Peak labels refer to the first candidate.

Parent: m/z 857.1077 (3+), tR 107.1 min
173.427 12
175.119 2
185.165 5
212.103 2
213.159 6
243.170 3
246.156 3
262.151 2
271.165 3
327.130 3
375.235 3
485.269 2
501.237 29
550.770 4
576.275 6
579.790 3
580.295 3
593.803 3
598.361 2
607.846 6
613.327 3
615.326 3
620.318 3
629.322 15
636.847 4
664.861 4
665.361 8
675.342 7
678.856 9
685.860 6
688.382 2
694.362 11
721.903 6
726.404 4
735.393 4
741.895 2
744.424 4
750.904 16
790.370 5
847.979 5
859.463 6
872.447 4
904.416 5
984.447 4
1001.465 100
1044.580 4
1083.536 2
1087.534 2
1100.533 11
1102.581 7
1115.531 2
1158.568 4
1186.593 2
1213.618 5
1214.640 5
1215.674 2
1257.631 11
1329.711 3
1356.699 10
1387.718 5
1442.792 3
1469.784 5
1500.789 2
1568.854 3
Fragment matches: {"y1 +R": 175.119, "y2 +A": 246.156, "y5 +SNE": 576.275, "y6 +V": 675.342, "y7 +D": 790.370, "y8 +N": 904.416, "y9 +P": 1001.465, "y9²⁺": 501.237, "y10 +V": 1100.533, "y10²⁺": 550.770, "y11 +L": 1213.618, "b8": 872.447, "b11 +DKA": 1186.593, "b11²⁺": 593.803, "b12 +A": 1257.631, "b12²⁺": 629.322, "b13 +V": 1356.699, "b13²⁺": 678.856, "b14 +L": 1469.784, "b14²⁺": 735.393, "b15 +V": 1568.854, "y9-NH3": 984.447, "y20-NH3²⁺": 1083.536, "b12-H2O²⁺": 620.318, "VL-CO internal": 185.165, "PN internal": 212.103, "VL internal": 213.159, "PND internal": 327.130, "LQDK internal": 485.269}
Proposed peptide: VSSLDELQDKAAVLVPNDVSNEAR
ID confidence: very high, 99%
Chemical formula: C108H181N31O41
Calculated mass: 2568.3031 Da
Precursor mass error: -0.7 ppm
Explained intensity: 62%
Protein match: MetQ/NlpA family ABC transporter substrate-binding protein (WMQ36_22105, A0ABV1DBB4)
Measured neutral mass: 2568.301 Da

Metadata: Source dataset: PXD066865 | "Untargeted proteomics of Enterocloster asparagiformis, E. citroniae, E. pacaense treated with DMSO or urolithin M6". Study of urolithin metabolism by gut Enterocloster species. Cultures of E. asparagiformis, E. citroniae and E. pacaense were treated with urolithin M6 or DMSO vehicle, and untargeted proteomics was used to find proteins induced by the urolithin, leading to a 10-hydroxy urolithin dehydroxylase operon (uxd). Recorded for this sample: material: cell lysate; treatment: vehicle (DMSO); time: 4 h. Cleaved with trypsin. Instrument of acquisition: Orbitrap Fusion.